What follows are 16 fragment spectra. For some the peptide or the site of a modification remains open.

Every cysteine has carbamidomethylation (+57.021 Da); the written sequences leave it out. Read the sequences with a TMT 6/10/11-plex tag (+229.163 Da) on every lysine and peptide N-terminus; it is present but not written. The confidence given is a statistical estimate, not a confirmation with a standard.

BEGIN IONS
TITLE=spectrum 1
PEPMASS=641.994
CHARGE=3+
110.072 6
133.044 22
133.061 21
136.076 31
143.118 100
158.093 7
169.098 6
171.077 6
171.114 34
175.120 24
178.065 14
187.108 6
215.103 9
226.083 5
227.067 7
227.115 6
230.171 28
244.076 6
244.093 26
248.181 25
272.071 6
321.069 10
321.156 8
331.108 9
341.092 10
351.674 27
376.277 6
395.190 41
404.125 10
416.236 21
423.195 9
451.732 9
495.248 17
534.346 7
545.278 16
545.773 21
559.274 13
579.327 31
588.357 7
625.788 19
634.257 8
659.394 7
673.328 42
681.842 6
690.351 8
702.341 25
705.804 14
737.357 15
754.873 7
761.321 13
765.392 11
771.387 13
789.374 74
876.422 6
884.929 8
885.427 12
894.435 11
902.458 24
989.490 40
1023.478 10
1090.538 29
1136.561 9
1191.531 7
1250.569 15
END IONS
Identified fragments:
* 175.120 = y1
* 579.327 = y4
* 765.392 = y6
* 894.435 = y7
* 1023.478 = y8
* 1136.561 = y9
* 690.351 = y11++
* 754.873 = y12++
* 416.236 = b2
* 545.278 = b3
* 673.328 = b10++
* 737.357 = b11++
* 158.093 = y1-NH3
* 321.156 = y2-NH3
* 876.422 = y7-H2O
* 681.842 = y11-NH3++
* 771.387 = b5-NH3
* 136.076 = imm(Y)
* 230.171 = intact tag
Candidate: AN[+0.9840]ESRLEEADQLYR
Estimated probability: 99%
Intensity explained: 28% | Protein: Protein O-mannosyl-transferase TMTC3 (Tmtc3, Q8BRH0) | Residues: 545-558 | Measured neutral mass: 1922.960 Da | Order not fixed by the main ion series: A1-N2, S4-R5, A9-D10, L12-Y13

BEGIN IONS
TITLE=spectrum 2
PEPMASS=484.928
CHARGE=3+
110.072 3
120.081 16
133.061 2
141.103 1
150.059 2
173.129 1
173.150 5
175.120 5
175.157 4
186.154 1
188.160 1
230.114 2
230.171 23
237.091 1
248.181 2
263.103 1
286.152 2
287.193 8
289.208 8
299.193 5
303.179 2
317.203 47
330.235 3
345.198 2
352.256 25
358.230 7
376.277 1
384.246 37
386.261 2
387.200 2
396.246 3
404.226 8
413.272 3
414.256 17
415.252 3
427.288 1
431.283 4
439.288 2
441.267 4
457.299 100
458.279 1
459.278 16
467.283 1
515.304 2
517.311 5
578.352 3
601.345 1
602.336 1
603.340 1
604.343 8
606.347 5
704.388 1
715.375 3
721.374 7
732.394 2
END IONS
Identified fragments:
* 175.120 = y1
* 303.179 = y2
* 404.226 = y3
* 517.311 = y4
* 604.343 = y5
* 287.193 = b1
* 358.230 = b2
* 459.278 = b3
* 606.347 = b4
* 721.374 = b5
* 286.152 = y2-NH3
* 387.200 = y3-NH3
* 715.375 = y6-NH3
* 441.267 = b3-H2O
* 330.235 = a2
* 431.283 = a3
* 578.352 = a4
* 120.081 = imm(F)
* 230.171 = intact tag
Candidate: GATFN[+0.9840]QSLTQR
Estimated probability: 99%
Intensity explained: 31% | Protein: Neuroendocrine secretory protein 55 (Gnas, Q9Z0F1) | Residues: 159-169 | Measured neutral mass: 1451.762 Da | Order not fixed by the main ion series: none

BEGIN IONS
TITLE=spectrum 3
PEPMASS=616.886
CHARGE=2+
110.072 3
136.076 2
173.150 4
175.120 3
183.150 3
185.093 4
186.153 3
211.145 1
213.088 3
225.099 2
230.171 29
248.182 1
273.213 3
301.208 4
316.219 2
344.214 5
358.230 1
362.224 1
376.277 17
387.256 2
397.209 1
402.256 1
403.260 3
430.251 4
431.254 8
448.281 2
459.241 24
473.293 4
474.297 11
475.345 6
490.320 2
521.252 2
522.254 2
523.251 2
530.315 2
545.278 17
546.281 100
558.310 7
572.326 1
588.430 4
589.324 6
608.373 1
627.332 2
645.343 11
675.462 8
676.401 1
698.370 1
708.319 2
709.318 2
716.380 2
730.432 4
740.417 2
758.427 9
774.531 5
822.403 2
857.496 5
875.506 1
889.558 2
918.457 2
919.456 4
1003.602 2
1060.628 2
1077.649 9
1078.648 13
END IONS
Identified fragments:
* 376.277 = y1
* 475.345 = y2
* 588.430 = y3
* 675.462 = y4
* 774.531 = y5
* 889.558 = y6
* 344.214 = b1
* 459.241 = b2
* 558.310 = b3
* 645.343 = b4
* 758.427 = b5
* 857.496 = b6
* 627.332 = b4-H2O
* 740.417 = b5-H2O
* 316.219 = a1
* 530.315 = a3
* 730.432 = a5
* 608.373 = parent-NH3++
* 230.171 = intact tag
Candidate: NN[+0.9840]VSLVK
Estimated probability: 99%
Intensity explained: 37% | Protein: Cell surface hyaluronidase (Cemip2, Q5FWI3) | Residues: 913-919 | Measured neutral mass: 1231.757 Da | Order not fixed by the main ion series: none

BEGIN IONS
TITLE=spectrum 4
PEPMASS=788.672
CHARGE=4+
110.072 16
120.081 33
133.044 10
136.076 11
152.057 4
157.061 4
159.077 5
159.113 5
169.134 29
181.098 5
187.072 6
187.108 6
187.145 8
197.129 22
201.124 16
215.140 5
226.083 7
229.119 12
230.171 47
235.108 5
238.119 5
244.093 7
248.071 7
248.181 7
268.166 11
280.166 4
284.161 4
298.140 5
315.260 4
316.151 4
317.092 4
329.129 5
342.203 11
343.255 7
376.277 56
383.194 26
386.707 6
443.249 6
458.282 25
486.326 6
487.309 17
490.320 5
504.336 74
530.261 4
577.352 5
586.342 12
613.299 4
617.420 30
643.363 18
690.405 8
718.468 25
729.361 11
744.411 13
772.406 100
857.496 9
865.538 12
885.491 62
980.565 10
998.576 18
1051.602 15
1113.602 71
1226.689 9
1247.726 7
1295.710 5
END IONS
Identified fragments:
* 376.277 = y1
* 504.336 = y2
* 617.420 = y3
* 718.468 = y4
* 865.538 = y5
* 980.565 = y6
* 1051.602 = y7
* 1247.726 = y9
* 343.255 = b1
* 458.282 = b2
* 586.342 = b3
* 643.363 = b4
* 772.406 = b5
* 885.491 = b6
* 998.576 = b7
* 1113.602 = b8
* 1226.689 = b9
* 486.326 = y2-H2O
* 487.309 = y2-NH3
* 1295.710 = b10-H2O
* 315.260 = a1
* 744.411 = a5
* 857.496 = a6
* 159.077 = internal-GT
* 159.113 = internal-SV-CO
* 169.134 = internal-PV-CO
* 187.072 = internal-GE
* 187.108 = internal-SV
* 187.145 = internal-TI-CO
* 197.129 = internal-PV
* 201.124 = internal-LS
* 215.140 = internal-TI
* 229.119 = internal-LD
* 244.093 = internal-DQ
* 248.071 = internal-SC
* 268.166 = internal-PVA
* 298.140 = internal-DLS-H2O
* 316.151 = internal-DLS
* 342.203 = internal-LLD
* 383.194 = internal-PVAN[+0.9840]
* 530.261 = internal-PVAN[+0.9840]F
* 120.081 = imm(F)
* 133.044 = imm(C(cam))
* 230.171 = intact tag
Candidate: LDQGELLDLSCSVSGTPVAN[+0.9840]FTIQK
Estimated probability: 90%
Intensity explained: 87% | Protein: Platelet endothelial cell adhesion molecule (Pecam1, Q08481) | Residues: 326-350 | Measured neutral mass: 3150.659 Da | Order not fixed by the main ion series: S10-T16, P17-V18

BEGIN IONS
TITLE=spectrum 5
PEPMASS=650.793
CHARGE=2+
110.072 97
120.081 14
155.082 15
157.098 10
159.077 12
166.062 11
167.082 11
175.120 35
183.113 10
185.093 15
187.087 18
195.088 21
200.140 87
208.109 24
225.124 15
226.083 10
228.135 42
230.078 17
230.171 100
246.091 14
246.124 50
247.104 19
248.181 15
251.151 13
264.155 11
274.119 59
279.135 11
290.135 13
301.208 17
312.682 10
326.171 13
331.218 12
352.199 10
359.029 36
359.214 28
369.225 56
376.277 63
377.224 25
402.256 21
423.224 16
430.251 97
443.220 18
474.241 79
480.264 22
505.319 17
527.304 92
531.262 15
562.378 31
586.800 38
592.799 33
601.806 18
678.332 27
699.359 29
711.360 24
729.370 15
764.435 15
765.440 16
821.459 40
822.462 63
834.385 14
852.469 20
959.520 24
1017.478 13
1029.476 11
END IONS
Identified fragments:
* 175.120 = y1
* 369.225 = y3
* 359.214 = b1
* 474.241 = b2
* 531.262 = b3
* 678.332 = b4
* 352.199 = y3-NH3
* 729.370 = y7-H3PO4
* 834.385 = b6-H3PO4
* 331.218 = a1
* 601.806 = parent-H3PO4++
* 120.081 = imm(F)
* 230.171 = intact tag
Candidate: EN[+0.9840]GFSS[+79.9663]PPR
Estimated probability: 85%
Also possible: EN[+0.9840]GFS[+79.9663]SPPR - 10%
Positional isomers that this scan does not fully resolve.
Intensity explained: 23% | Protein: DNA topoisomerase 1 (Top1, Q04750) | Residues: 109-117 | Measured neutral mass: 1299.571 Da | Order not fixed by the main ion series: S5-S6

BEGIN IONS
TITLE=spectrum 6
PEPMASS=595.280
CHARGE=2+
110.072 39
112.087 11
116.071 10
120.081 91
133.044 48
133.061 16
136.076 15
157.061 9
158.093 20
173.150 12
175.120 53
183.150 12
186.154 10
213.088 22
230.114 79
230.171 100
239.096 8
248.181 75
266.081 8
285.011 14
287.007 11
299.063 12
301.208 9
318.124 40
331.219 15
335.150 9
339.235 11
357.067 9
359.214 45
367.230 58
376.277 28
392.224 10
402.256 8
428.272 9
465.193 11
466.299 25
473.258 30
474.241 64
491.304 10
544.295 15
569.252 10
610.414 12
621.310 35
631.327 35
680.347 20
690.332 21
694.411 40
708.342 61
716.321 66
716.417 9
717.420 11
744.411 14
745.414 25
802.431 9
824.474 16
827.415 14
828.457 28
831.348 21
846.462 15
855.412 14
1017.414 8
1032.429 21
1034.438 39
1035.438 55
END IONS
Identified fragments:
* 175.120 = y1
* 335.150 = y2
* 569.252 = y4
* 716.321 = y5
* 831.348 = y6
* 359.214 = b1
* 474.241 = b2
* 621.310 = b3
* 708.342 = b4
* 855.412 = b5
* 158.093 = y1-NH3
* 318.124 = y2-NH3
* 465.193 = y3-NH3
* 690.332 = b4-H2O
* 331.219 = a1
* 680.347 = a4
* 827.415 = a5
* 112.087 = imm(R-NH3)
* 120.081 = imm(F)
* 133.044 = imm(C(cam))
* 230.171 = intact tag
Candidate: Q[+0.9840]N[+0.9840]FSFCR
Estimated probability: 99%
Intensity explained: 46% | Protein: Lysosomal alpha-mannosidase (Man2b1, O09159) | Residues: 488-494 | Measured neutral mass: 1188.545 Da | Order not fixed by the main ion series: none

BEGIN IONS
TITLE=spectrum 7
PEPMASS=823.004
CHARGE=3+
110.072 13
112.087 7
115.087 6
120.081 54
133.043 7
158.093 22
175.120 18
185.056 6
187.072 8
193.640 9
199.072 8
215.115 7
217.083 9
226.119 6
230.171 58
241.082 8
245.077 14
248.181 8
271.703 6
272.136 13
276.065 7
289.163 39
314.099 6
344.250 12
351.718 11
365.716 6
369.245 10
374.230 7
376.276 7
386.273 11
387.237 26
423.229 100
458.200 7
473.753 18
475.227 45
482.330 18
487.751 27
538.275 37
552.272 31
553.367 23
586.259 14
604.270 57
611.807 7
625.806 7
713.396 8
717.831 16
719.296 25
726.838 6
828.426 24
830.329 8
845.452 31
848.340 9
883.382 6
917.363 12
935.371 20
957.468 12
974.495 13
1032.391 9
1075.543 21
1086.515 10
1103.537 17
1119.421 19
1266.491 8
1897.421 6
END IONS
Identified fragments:
* 175.120 = y1
* 289.163 = y3
* 475.227 = y5
* 604.270 = y6
* 719.296 = y7
* 848.340 = y8
* 935.371 = y9
* 386.273 = b1
* 193.640 = b1++
* 365.716 = b4++
* 845.452 = b5
* 423.229 = b5++
* 974.495 = b6
* 487.751 = b6++
* 1103.537 = b7
* 552.272 = b7++
* 625.806 = b8++
* 158.093 = y1-NH3
* 215.115 = y2-NH3
* 272.136 = y3-NH3
* 458.200 = y5-NH3
* 586.259 = y6-H2O
* 830.329 = y8-H2O
* 917.363 = y9-H2O
* 1032.391 = y10-H2O
* 1119.421 = y11-H3PO4
* 1266.491 = y12-H3PO4
* 482.330 = b2-NH3
* 553.367 = b3-NH3
* 713.396 = b4-NH3
* 828.426 = b5-NH3
* 957.468 = b6-NH3
* 1086.515 = b7-NH3
* 717.831 = b10-H3PO4++
* 883.382 = b13-H3PO4++
* 1075.543 = a7
* 187.072 = internal-EG
* 199.072 = internal-SE-H2O
* 217.083 = internal-SE
* 245.077 = internal-DE
* 276.065 = internal-CD
* 112.087 = imm(R-NH3)
* 120.081 = imm(F)
* 133.043 = imm(C(cam))
* 230.171 = intact tag
Candidate: RIACDEEFS[+79.9663]DSEDEGEGGR
Estimated probability: 70%
Also possible: RIACDEEFSDS[+79.9663]EDEGEGGR - 25%
Positional isomers that this scan does not fully resolve.
Protein: Histone deacetylase 2 (Hdac2, P70288) | Residues: 414-432 | Measured neutral mass: 2465.990 Da

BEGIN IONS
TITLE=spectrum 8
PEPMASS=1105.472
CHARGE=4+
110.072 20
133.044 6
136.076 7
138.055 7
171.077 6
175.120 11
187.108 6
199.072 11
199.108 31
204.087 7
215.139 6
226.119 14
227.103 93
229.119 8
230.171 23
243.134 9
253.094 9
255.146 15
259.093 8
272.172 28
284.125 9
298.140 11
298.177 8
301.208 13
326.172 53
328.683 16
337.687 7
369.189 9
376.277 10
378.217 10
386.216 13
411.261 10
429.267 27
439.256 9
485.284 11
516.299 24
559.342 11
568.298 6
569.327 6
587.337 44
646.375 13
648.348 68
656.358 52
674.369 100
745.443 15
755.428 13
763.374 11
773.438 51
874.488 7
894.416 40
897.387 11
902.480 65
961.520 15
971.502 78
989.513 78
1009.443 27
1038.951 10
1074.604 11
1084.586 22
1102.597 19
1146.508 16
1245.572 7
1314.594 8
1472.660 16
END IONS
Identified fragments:
* 175.120 = y1
* 272.172 = y2
* 386.216 = y3
* 485.284 = y4
* 648.348 = y5
* 763.374 = y6
* 894.416 = y7
* 1009.443 = y8
* 1146.508 = y9
* 1245.572 = y10
* 301.208 = b1
* 429.267 = b2
* 516.299 = b3
* 587.337 = b4
* 674.369 = b5
* 773.438 = b6
* 902.480 = b7
* 989.513 = b8
* 1102.597 = b9
* 255.146 = y2-NH3
* 369.189 = y3-NH3
* 1314.594 = y11-H3PO4
* 1472.660 = y13-H3PO4
* 569.327 = b4-H2O
* 656.358 = b5-H2O
* 755.428 = b6-H2O
* 971.502 = b8-H2O
* 1084.586 = b9-H2O
* 559.342 = a4
* 646.375 = a5
* 745.443 = a6
* 874.488 = a7
* 961.520 = a8
* 1074.604 = a9
* 187.108 = internal-SV
* 199.108 = internal-PE-CO
* 215.139 = internal-LE-CO
* 227.103 = internal-PE
* 229.119 = internal-VE
* 243.134 = internal-LE
* 253.094 = internal-DH
* 259.093 = internal-EE
* 284.125 = internal-PAD
* 298.177 = internal-SIP
* 326.172 = internal-PEV
* 439.256 = internal-IPEV
* 568.298 = internal-PEVLE
* 110.072 = imm(H)
* 133.044 = imm(C(cam))
* 136.076 = imm(Y)
* 230.171 = intact tag
Candidate: AQSASVESIPEVLEECTS[+79.9663]PADHSDSAS[+79.9663]VHDMDYVNPR
Estimated probability: 50%
Also possible: AQSASVESIPEVLEECTSPADHS[+79.9663]DSAS[+79.9663]VHDMDYVNPR - 20%; AQSASVESIPEVLEECTS[+79.9663]PADHSDS[+79.9663]ASVHDMDYVNPR - 15%; AQSASVESIPEVLEECT[+79.9663]SPADHSDSAS[+79.9663]VHDMDYVNPR - 10%
Positional isomers that this scan does not fully resolve.
Protein: Golgi-specific brefeldin A-resistance guanine nucleotide exchange factor 1 (Gbf1, Q6DFZ1) | Residues: 345-381 | Measured neutral mass: 4417.859 Da

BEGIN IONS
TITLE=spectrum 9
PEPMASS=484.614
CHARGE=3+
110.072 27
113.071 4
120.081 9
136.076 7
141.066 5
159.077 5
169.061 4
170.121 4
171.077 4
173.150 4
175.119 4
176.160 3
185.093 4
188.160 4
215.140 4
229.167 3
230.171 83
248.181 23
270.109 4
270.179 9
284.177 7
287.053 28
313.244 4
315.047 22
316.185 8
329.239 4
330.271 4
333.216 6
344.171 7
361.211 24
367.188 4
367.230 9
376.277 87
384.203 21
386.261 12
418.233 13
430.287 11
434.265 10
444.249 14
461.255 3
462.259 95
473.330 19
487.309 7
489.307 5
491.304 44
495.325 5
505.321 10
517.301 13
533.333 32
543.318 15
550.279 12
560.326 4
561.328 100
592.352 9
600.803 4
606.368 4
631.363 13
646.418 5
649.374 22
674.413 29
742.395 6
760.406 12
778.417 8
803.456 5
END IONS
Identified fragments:
* 376.277 = y1
* 491.304 = y2
* 592.352 = y3
* 649.374 = y4
* 778.417 = y5
* 361.211 = b1
* 462.259 = b2
* 561.328 = b3
* 674.413 = b4
* 803.456 = b5
* 631.363 = y4-H2O
* 316.185 = y4-H2O++
* 760.406 = y5-H2O
* 444.249 = b2-H2O
* 543.318 = b3-H2O
* 333.216 = a1
* 434.265 = a2
* 533.333 = a3
* 646.418 = a4
* 141.066 = internal-GT-H2O
* 159.077 = internal-GT
* 230.171 = intact tag
Candidate: MTVIEGTN[+0.9840]K
Estimated probability: 99%
Intensity explained: 64% | Protein: Vascular endothelial growth factor receptor 1 (Flt1, P35969) | Residues: 510-518 | Measured neutral mass: 1450.820 Da | Order not fixed by the main ion series: none

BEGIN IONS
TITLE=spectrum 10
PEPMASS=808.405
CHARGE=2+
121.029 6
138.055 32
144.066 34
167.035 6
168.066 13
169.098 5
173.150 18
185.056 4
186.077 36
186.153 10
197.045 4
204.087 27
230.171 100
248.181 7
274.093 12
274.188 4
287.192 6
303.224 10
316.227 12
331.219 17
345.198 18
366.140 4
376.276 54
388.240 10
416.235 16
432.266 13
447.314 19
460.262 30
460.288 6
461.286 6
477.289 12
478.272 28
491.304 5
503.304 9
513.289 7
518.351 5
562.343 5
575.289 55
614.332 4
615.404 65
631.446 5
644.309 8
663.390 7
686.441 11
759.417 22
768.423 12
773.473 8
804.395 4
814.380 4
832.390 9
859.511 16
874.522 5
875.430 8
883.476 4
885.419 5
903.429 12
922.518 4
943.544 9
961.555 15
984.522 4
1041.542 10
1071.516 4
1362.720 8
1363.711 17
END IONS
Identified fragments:
* 376.276 = y1
* 447.314 = y2
* 518.351 = y3
* 615.404 = y4
* 686.441 = y5
* 773.473 = y6
* 874.522 = y7
* 331.219 = b1
* 460.262 = b2
* 575.289 = b3
* 943.544 = y8-H3PO4
* 644.309 = b4-H3PO4
* 832.390 = b6-H3PO4
* 903.429 = b7-H3PO4
* 1071.516 = b9-H3PO4
* 303.224 = a1
* 432.266 = a2
* 759.417 = parent-H3PO4++
* 230.171 = intact tag
Candidate: TEN[+0.9840]S[+79.9663]TSAPAAK
Estimated probability: 95%
Intensity explained: 48% | Protein: Histone H1.0 (H1-0, P10922) | Residues: 2-12 | Measured neutral mass: 1614.795 Da | Order not fixed by the main ion series: none

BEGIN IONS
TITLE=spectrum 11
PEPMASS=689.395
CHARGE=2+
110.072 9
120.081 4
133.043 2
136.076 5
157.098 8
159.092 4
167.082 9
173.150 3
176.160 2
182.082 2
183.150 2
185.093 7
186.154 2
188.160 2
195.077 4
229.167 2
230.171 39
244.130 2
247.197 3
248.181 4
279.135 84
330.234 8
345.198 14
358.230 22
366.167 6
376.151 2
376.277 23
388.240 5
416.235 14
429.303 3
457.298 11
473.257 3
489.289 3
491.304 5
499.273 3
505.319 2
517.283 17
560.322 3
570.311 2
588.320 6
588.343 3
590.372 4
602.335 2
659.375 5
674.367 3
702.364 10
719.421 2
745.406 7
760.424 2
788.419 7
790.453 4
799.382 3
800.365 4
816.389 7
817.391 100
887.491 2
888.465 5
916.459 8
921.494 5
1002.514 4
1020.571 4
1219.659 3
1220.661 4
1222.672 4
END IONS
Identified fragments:
* 376.277 = y1
* 491.304 = y2
* 590.372 = y3
* 719.421 = y4
* 790.453 = y5
* 921.494 = y6
* 1020.571 = y7
* 358.230 = b1
* 457.298 = b2
* 588.343 = b3
* 659.375 = b4
* 788.419 = b5
* 887.491 = b6
* 1002.514 = b7
* 330.234 = a1
* 429.303 = a2
* 760.424 = a5
* 230.171 = intact tag
Candidate: QVMAEVN[+0.9840]K
Estimated probability: 99%
Intensity explained: 28% | Protein: Phospholipid-transporting ATPase ABCA1 (Abca1, P41233) | Residues: 394-401 | Measured neutral mass: 1376.775 Da | Order not fixed by the main ion series: none

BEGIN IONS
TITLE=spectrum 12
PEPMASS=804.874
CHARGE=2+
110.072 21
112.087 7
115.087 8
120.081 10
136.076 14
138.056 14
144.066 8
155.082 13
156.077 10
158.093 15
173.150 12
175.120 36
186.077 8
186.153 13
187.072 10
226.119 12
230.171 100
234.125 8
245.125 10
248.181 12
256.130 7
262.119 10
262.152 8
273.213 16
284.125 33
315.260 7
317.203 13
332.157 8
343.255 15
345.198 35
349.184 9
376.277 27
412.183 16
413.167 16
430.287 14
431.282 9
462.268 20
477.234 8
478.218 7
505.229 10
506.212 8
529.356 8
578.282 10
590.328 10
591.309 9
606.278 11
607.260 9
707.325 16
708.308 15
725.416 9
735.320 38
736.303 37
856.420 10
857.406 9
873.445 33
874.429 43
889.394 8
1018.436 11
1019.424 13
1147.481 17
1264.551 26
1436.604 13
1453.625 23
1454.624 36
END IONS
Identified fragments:
* 175.120 = y1
* 262.152 = y2
* 349.184 = y3
* 462.268 = y4
* 591.309 = y5
* 874.429 = y8
* 1264.551 = y11
* 345.198 = b1
* 505.229 = b2
* 606.278 = b3
* 735.320 = b4
* 889.394 = b6
* 1018.436 = b7
* 1147.481 = b8
* 158.093 = y1-NH3
* 245.125 = y2-NH3
* 332.157 = y3-NH3
* 856.420 = y8-H2O
* 857.406 = y8-NH3
* 317.203 = a1
* 477.234 = a2
* 578.282 = a3
* 707.325 = a4
* 284.125 = internal-EPG
* 413.167 = internal-EPGE
* 112.087 = imm(R-NH3)
* 230.171 = intact tag
* 1019.424 = b7 isotope
Candidate: N[+0.9840]CTEPGEQ[+0.9840]LSSR
Estimated probability: 99%
Intensity explained: 52% | Measured neutral mass: 1607.733 Da | Order not fixed by the main ion series: P5-G6

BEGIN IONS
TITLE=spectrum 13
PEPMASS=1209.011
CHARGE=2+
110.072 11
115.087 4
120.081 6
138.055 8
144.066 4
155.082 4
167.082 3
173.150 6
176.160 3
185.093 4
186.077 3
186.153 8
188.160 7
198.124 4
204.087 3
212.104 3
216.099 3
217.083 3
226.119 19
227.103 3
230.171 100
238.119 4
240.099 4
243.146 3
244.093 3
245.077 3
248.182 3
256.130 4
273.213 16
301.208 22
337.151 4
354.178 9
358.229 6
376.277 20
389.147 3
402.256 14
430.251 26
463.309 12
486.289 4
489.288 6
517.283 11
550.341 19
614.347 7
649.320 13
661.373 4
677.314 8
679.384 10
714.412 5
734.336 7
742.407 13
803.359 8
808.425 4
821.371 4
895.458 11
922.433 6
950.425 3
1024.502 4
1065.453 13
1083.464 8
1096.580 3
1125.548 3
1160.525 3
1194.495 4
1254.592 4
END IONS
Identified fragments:
* 376.277 = y1
* 463.309 = y2
* 550.341 = y3
* 679.384 = y4
* 808.425 = y5
* 895.458 = y6
* 1024.502 = y7
* 1125.548 = y8
* 1254.592 = y9
* 301.208 = b1
* 430.251 = b2
* 517.283 = b3
* 677.314 = b4
* 734.336 = b5
* 661.373 = y4-H2O
* 803.359 = b6-H3PO4
* 950.425 = b7-H3PO4
* 1065.453 = b8-H3PO4
* 1194.495 = b9-H3PO4
* 273.213 = a1
* 402.256 = a2
* 489.288 = a3
* 649.320 = a4
* 217.083 = internal-ES
* 245.077 = internal-DE
* 120.081 = imm(F)
* 230.171 = intact tag
Candidate: AESCGS[+79.9663]FDETESEESSK
Estimated probability: 98%
Intensity explained: 64% | Protein: Sorting nexin-24 (Snx24, Q9CRB0) | Residues: 111-127 | Measured neutral mass: 2416.007 Da | Order not fixed by the main ion series: S6-D8

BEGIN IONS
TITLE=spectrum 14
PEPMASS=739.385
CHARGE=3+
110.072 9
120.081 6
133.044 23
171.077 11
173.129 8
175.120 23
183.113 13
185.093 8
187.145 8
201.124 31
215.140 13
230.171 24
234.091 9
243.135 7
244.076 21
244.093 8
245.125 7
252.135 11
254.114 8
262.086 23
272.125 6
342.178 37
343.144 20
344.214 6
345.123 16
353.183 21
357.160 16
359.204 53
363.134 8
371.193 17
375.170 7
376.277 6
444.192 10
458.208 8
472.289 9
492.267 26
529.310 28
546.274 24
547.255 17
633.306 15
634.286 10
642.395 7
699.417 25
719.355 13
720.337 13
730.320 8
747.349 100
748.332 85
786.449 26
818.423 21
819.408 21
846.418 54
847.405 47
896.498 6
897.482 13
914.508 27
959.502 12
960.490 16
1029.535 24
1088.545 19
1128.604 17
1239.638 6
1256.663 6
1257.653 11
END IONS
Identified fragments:
* 175.120 = y1
* 359.204 = y3
* 472.289 = y4
* 529.310 = y5
* 642.395 = y6
* 699.417 = y7
* 786.449 = y8
* 914.508 = y9
* 1029.535 = y10
* 1128.604 = y11
* 1256.663 = y12
* 344.214 = b1
* 546.274 = b3
* 633.306 = b4
* 748.332 = b5
* 847.405 = b6
* 960.490 = b7
* 1088.545 = b8
* 245.125 = y2-NH3
* 342.178 = y3-NH3
* 896.498 = y9-H2O
* 897.482 = y9-NH3
* 1239.638 = y12-NH3
* 730.320 = b5-H2O
* 720.337 = a5
* 819.408 = a6
* 185.093 = internal-PS
* 244.093 = internal-DQ
* 230.171 = intact tag
Candidate: NSN[+0.9840]SN[+0.9840]VIQVDQSGLGLPSR
Estimated probability: 80%
Also possible: NSN[+0.9840]SNVIQ[+0.9840]VDQSGLGLPSR - 15%
Positional isomers that this scan does not fully resolve.
Protein: Endothelin-converting enzyme 1 (Ece1, Q4PZA2) | Residues: 246-264 | Measured neutral mass: 2215.133 Da

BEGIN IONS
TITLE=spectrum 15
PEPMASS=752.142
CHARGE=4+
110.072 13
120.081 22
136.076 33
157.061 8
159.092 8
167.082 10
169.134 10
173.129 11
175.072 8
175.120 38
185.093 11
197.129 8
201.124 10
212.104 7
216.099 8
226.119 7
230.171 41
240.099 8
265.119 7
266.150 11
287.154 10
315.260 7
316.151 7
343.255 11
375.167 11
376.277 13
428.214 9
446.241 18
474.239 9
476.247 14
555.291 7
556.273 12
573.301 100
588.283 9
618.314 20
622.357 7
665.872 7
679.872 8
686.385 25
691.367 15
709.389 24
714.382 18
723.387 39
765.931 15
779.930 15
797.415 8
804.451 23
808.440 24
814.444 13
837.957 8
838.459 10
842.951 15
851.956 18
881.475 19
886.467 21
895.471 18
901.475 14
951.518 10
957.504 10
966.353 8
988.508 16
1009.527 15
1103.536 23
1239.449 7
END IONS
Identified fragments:
* 175.120 = y1
* 476.247 = y4
* 573.301 = y5
* 287.154 = y5++
* 686.385 = y6
* 814.444 = y7
* 901.475 = y8
* 988.508 = y9
* 1103.536 = y10
* 343.255 = b1
* 618.314 = b3
* 679.872 = b10++
* 723.387 = b11++
* 779.930 = b12++
* 808.440 = b13++
* 851.956 = b14++
* 895.471 = b15++
* 1009.527 = b17++
* 555.291 = y5-H2O
* 556.273 = y5-NH3
* 797.415 = y7-NH3
* 957.504 = b6-NH3
* 714.382 = b11-H2O++
* 842.951 = b14-H2O++
* 886.467 = b15-H2O++
* 315.260 = a1
* 157.061 = internal-SS-H2O
* 167.082 = internal-PS-H2O
* 173.129 = internal-SI-CO
* 175.072 = internal-SS
* 185.093 = internal-PS
* 201.124 = internal-SI
* 216.099 = internal-SQ
* 316.151 = internal-DSI
* 230.171 = intact tag
Candidate: ICDSIRPSLSSLGSSLN[+0.9840]SSQLPSVDR
Estimated probability: 90%
Intensity explained: 64% | Protein: Prominin-1 (Prom1, O54990) | Residues: 316-341 | Measured neutral mass: 3004.539 Da | Order not fixed by the main ion series: C2-D3, S4-S10, S23-D25

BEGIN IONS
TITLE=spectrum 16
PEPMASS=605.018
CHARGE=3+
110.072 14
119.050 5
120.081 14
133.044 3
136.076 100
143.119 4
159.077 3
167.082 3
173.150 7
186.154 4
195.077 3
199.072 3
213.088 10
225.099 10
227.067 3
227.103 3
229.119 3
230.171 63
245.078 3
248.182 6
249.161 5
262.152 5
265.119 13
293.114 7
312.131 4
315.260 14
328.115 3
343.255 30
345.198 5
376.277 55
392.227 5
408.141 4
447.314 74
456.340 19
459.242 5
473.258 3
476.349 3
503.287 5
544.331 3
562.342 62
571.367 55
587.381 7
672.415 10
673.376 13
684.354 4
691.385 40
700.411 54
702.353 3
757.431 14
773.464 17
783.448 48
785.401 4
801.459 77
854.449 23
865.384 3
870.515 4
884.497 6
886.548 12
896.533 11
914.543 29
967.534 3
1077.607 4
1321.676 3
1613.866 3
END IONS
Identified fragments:
* 343.255 = b1
* 456.340 = b2
* 571.367 = b3
* 700.411 = b4
* 801.459 = b5
* 914.543 = b6
* 783.448 = b5-H2O
* 896.533 = b6-H2O
* 315.260 = a1
* 672.415 = a4
* 773.464 = a5
* 886.548 = a6
* 230.171 = intact tag
Candidate: ILN[+0.9840]ETIQQ[+0.9840]LTPRR
Estimated probability: 60%
Also possible: ILN[+0.9840]ETIQ[+0.9840]QLTPRR - 40%
Positional isomers that this scan does not fully resolve.
Measured neutral mass: 1812.032 Da

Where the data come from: Sample organism: Mus musculus. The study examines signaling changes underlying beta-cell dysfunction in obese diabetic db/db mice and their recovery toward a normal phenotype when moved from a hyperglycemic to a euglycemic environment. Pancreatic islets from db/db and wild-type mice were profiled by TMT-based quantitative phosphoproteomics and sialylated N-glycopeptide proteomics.